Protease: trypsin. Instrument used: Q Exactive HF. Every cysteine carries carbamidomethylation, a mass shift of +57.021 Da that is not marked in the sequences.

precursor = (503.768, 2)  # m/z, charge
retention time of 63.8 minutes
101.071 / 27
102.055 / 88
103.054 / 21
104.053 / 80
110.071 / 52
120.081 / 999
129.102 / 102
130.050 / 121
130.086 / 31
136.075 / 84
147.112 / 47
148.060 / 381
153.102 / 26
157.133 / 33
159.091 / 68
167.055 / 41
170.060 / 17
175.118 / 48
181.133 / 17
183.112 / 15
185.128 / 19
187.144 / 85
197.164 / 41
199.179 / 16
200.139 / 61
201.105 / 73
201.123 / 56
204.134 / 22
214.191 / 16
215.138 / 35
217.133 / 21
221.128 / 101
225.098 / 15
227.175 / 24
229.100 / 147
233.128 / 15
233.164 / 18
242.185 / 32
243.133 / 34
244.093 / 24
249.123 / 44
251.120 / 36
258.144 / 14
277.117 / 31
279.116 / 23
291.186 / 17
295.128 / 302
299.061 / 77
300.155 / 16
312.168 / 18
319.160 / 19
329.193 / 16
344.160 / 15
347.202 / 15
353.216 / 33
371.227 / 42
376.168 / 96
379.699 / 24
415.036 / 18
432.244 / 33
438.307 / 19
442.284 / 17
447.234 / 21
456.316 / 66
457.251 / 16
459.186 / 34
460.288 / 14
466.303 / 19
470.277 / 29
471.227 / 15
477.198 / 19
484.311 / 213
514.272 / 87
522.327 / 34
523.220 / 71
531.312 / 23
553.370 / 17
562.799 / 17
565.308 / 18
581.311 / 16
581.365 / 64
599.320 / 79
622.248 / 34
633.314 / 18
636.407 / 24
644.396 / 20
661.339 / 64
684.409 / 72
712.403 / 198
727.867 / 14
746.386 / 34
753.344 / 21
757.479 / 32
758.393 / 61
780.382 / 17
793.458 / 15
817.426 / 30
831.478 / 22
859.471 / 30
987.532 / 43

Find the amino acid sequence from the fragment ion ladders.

The precursor at m/z 503.768, charge 2+, has a neutral mass of 1005.521 Da.

y-ion series, C-terminus onward, starting at 19.018 (water plus a proton):
y1 148.060: +129.042 = E
y2 295.128: +147.068 = F
y4 523.220: +228.092 = a mass that would fit D + L/I, or E + V, or M + P, or N + N
Remaining mass between the last y ion and MH+: 483.31 = a gap that this step does not resolve

Starting from a proton (1.007), the b series reads from the N-terminus:
b2 242.185: +241.178 = a mass that would fit K + L/I
b3 371.227: +129.042 = E
b4 484.311: +113.084 = L/I
b5 581.365: +97.054 = P
b6 712.403: +131.038 = M
b7 859.471: +147.068 = F
Going from the last b ion to the whole peptide (MH+ minus water): 129.05 = E

These singly charged ions give only part of the sequence: [241.178 Da]ELPMFE. Mass does not tell L from I, so L stands for either.

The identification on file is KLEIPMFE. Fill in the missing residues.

241.178 = KL (calculated 241.179)
Calculated mass 1005.521 Da; observed 1005.521 Da.

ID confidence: almost certain, 98%
Fragment matches: {"120.08": "imm F", "148.06": "y1", "295.13": "y2", "484.31": "b4", "712.40": "b6", "229.10": "internal PM", "130.05": "y1-18", "376.17": "internal PMF", "102.06": "imm E", "104.05": "imm M", "201.11": "internal PM-28", "684.41": "a6", "523.22": "y4", "456.32": "a4", "581.37": "b5", "371.23": "b3", "251.12": "internal MF-28", "215.14": "internal LE-28", "243.13": "internal LE", "353.22": "b3-18", "242.19": "b2", "277.12": "y2-18", "859.47": "b7", "279.12": "internal MF", "831.48": "a7", "466.30": "b4-18", "553.37": "a5", "291.19": "b5^2", "214.19": "a2", "471.23": "internal EIPM"}